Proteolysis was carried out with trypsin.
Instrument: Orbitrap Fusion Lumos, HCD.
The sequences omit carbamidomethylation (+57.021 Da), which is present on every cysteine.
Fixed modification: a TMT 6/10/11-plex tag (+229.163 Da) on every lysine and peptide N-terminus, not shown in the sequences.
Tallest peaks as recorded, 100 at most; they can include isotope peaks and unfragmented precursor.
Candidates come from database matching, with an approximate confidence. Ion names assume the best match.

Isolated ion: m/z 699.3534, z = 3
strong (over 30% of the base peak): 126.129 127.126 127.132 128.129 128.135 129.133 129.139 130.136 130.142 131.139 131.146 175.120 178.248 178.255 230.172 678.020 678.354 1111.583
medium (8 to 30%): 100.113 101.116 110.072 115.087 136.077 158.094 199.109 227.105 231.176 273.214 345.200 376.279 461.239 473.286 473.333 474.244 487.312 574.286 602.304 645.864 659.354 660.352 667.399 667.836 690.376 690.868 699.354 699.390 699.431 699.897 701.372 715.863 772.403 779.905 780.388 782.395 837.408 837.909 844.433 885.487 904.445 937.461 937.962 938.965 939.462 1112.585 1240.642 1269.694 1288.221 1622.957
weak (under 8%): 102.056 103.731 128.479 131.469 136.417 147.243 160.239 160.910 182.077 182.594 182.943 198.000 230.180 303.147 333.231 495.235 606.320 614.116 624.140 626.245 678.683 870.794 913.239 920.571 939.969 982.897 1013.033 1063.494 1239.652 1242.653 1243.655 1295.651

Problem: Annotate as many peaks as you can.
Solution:
mz,ion
102.056,E immonium
126.129,tag reporter
127.126,tag reporter
127.132,tag reporter
128.129,tag reporter
128.135,tag reporter
129.133,tag reporter
129.139,tag reporter
130.136,tag reporter
130.142,tag reporter
131.139,tag reporter
131.146,tag reporter
136.077,Y immonium
158.094,y1-NH3
175.120,y1
230.172,intact tag
231.176,intact tag M+1
345.200,b1
461.239,b5(2+)
473.286,y4
474.244,b2
574.286,b7(2+)
602.304,b3
678.020,prec-CH4SO(3+)
678.354,prec-CH4SO(3+) M+1
678.683,prec-CH4SO(3+) M+2
699.354,prec(3+)
772.403,y7-CH4SO
885.487,y8-CH4SO
904.445,b5-NH3
1111.583,y10-CH4SO
1112.585,y10-CH4SO M+1
1242.653,b8-H2O
1243.655,b8-H2O M+1

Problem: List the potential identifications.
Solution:
1. DEQYRPEISM[+15.9949]ENLAR: 99%